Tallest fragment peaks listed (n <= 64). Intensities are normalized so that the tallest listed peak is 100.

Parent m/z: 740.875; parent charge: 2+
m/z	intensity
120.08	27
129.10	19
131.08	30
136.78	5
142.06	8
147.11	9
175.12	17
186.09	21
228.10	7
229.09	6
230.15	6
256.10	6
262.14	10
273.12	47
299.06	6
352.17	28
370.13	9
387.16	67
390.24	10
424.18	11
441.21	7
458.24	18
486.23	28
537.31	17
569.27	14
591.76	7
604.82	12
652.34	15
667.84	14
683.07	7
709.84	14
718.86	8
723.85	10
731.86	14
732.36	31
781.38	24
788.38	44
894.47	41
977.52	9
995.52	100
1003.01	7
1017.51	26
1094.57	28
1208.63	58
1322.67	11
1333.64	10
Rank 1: [Carbamidomethyl]-TNNVTLEDFSKR, 0.65
Identified fragments: {"120.08": "imm F", "131.08": "a_1", "175.12": "y_1", "229.09": "internal-NN", "256.10": "b_2-NH3", "273.12": "b_2", "370.13": "b_3-NH3", "387.16": "b_3", "390.24": "y_3", "458.24": "a_4", "486.23": "b_4", "537.31": "y_4", "569.27": "b_5-H2O", "604.82": "y_10²⁺", "652.34": "y_5", "731.86": "parent-H2O²⁺", "732.36": "parent-NH3²⁺", "781.38": "y_6", "894.47": "y_7", "995.52": "y_8", "1208.63": "y_10", "1322.67": "y_11"}

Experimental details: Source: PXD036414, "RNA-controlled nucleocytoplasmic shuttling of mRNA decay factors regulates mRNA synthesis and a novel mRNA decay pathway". Sample from Saccharomyces cerevisiae. Conditions of this sample: treatment: anti-FLAG pull-down (bait Xrn1-FLAG); extract: SDS-PAGE in-gel tryptic digest. The proteins underwent trypsin digestion. The peptide ions were fragmented by HCD; the mass spectrometer was Q Exactive.